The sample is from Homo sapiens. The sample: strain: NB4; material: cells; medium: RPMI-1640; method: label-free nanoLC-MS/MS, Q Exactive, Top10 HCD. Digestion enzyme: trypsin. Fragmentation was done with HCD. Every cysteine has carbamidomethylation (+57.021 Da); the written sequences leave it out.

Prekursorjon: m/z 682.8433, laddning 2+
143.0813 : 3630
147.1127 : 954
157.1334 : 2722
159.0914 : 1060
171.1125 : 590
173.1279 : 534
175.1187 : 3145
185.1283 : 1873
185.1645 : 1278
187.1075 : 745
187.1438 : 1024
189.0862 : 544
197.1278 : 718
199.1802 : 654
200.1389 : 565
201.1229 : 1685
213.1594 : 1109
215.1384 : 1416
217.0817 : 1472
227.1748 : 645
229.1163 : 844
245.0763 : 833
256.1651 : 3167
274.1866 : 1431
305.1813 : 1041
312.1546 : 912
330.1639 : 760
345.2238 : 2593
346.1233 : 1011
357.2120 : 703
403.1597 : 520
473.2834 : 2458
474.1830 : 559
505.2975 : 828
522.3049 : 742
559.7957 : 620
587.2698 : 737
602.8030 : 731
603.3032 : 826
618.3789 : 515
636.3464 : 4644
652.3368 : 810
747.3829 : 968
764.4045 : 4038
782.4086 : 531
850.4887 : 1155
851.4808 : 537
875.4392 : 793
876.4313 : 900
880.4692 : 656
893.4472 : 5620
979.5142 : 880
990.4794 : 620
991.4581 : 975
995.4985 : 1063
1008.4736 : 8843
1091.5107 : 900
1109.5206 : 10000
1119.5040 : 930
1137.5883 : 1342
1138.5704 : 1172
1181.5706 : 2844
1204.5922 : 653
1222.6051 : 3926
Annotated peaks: 1109.5206 is y9; 1008.4736 is y8; 893.4472 is y7; 636.3464 is y5; 764.4045 is y6; 1222.6051 is y10; 143.0813 is b1; 256.1651 is b2; 175.1187 is y1; 345.2238 is y3; 473.2834 is y4; 217.0817 is int(TD); 274.1866 is y2; 215.1384 is int(LT); 187.1438 is int(LT-28); 346.1233 is int(TDE); 747.3829 is y6-17; 312.1546 is int(LTD-18); 245.0763 is int(DE); 603.3032 is y10-18^2+ 13C; 875.4392 is y7-18; 330.1639 is int(LTD); 602.8030 is y10-18^2+; 197.1278 is int(LT-18); 357.2120 is b3; 1204.5922 is y10-18; 171.1125 is int(AV); 474.1830 is int(TDEQ); 189.0862 is int(TD-28)
Best hit: [Carbamyl]-VLTDEQYQAVR
Confidence: secure
Not ruled out: none close
Theoretical neutral mass: 1363.6732 Da | Residues the ladder does not order: none